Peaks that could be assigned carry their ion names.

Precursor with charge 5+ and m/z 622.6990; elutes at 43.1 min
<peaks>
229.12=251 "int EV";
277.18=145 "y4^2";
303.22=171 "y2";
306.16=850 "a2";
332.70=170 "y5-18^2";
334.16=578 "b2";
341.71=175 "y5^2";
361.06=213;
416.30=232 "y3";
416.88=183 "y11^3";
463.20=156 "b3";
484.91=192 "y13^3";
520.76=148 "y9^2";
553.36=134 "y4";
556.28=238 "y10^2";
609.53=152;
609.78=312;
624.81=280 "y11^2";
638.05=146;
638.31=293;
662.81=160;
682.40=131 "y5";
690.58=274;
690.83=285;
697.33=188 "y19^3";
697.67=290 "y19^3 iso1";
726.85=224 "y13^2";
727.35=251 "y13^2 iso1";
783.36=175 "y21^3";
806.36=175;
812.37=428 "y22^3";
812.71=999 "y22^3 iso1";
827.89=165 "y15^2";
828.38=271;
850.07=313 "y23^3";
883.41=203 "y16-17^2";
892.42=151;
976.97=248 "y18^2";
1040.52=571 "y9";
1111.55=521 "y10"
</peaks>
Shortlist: {"FWEVISEEHGIQSDGFHAGGEDEHLKR": "99%"}
Chemical formula: C137H197N39O45; Theoretical neutral mass: 3108.4326 Da; Intensity explained: 78%; Backbone bonds with an ion: 16 of 26; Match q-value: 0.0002; Species: Dictyostelium discoideum; Observed mass: 3108.459 Da; Stretches of unproven order: F1-W2, G10-Q12, S13-D14, G15-F16, G19-D22, K26-R27

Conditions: Sample organism: Dictyostelium discoideum. The proteins were cleaved with trypsin. Acquisition: HCD on Q Exactive.